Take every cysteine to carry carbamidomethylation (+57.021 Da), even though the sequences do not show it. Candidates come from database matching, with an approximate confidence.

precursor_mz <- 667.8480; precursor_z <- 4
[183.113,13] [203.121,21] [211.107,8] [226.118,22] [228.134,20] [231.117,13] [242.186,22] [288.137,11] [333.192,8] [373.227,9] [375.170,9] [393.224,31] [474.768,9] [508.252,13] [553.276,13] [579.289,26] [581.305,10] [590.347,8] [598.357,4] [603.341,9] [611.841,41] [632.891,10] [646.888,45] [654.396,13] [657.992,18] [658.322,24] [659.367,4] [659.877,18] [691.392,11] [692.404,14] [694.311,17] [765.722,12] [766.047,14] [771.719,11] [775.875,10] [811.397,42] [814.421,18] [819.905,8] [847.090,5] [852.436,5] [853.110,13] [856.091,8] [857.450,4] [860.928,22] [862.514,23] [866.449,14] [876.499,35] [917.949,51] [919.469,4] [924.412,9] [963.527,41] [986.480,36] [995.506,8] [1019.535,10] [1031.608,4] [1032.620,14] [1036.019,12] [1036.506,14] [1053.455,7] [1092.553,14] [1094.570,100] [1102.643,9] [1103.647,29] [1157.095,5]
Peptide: LNKELVHNVALRVEETEDADAFR
Posterior probability: 0.99
Alternatives: none
Chemical formula: C115H186N34O39; Calculated monoisotopic mass: 2667.3616 Da; Share of listed intensity explained: 37%; Cleavages seen: 16 of 22; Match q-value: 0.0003; Stretches of unproven order: L11-E14, T16-E17, A21-R23
Peaks accounted for:
m/z 211.107: b2-NH3
m/z 228.134: b2
m/z 393.224: y3
m/z 474.768: b8 2+
m/z 508.252: y4
m/z 579.289: y5
m/z 598.357: b5
m/z 657.992: y17 3+
m/z 658.322: y17 3+ 13C
m/z 694.311: y6
m/z 771.719: y20 3+
m/z 775.875: y13 2+
m/z 811.397: y14 2+
m/z 814.421: y21 3+
m/z 852.436: y22 3+
m/z 860.928: y15 2+
m/z 917.949: y16 2+
m/z 924.412: y8
m/z 986.480: y17 2+
m/z 1036.019: y18 2+
m/z 1053.455: y9
m/z 1092.553: y19 2+
m/z 1157.095: y20 2+

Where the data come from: enzyme=trypsin. Fragmentation was carried out by HCD, with Q Exactive as the instrument.